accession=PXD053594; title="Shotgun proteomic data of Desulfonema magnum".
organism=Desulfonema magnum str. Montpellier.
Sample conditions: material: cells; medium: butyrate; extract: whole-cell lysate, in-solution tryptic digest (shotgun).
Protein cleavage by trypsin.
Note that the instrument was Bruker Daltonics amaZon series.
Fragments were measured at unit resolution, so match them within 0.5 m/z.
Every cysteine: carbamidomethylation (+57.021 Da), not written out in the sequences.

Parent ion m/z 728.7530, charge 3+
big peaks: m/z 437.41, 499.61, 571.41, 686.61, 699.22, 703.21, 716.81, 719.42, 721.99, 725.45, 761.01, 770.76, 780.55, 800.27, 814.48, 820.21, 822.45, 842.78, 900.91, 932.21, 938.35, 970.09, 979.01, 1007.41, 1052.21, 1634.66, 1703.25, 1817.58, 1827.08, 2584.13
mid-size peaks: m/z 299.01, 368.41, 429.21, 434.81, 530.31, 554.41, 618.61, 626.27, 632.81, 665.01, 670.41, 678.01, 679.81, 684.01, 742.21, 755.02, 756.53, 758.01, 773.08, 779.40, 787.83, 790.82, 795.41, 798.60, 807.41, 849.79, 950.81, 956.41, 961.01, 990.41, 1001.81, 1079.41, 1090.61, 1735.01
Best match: LDEALKAANM(+15.99)ALDIVIEIIL (possible, 45%); anything else (possible, 55%)
Ions assigned:
429.21  b4
670.41  b6
678.01  b13-H2O 2+ or y12-H2O 2+
686.61  b13 2+
699.22  y6
795.41  b8-NH3
822.45  y15 2+
849.79  b16 2+
979.01  y18 2+
1827.08  y17